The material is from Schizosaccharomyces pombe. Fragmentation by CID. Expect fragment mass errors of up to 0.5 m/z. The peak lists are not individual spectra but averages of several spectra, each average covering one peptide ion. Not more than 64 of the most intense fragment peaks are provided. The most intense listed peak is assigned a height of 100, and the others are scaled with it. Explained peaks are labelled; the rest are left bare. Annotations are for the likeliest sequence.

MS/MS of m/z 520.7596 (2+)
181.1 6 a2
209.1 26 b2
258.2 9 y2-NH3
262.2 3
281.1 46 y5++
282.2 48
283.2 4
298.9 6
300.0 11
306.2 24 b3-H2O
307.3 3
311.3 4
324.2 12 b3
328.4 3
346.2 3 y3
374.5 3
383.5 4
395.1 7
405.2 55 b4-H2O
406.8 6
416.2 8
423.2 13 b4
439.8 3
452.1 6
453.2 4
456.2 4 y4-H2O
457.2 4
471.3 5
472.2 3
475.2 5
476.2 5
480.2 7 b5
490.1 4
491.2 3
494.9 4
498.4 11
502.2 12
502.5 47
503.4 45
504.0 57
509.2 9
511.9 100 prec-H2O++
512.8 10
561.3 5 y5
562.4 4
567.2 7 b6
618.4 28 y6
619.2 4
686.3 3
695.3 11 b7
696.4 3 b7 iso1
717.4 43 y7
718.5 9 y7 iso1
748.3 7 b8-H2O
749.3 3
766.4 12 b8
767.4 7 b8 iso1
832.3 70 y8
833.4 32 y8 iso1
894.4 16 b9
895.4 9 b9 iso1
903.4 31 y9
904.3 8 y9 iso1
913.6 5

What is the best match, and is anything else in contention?
  HADVGSQAQK (99%)

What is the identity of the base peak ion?
mz=511.9; ion=prec-H2O++; description=the whole peptide after loss of water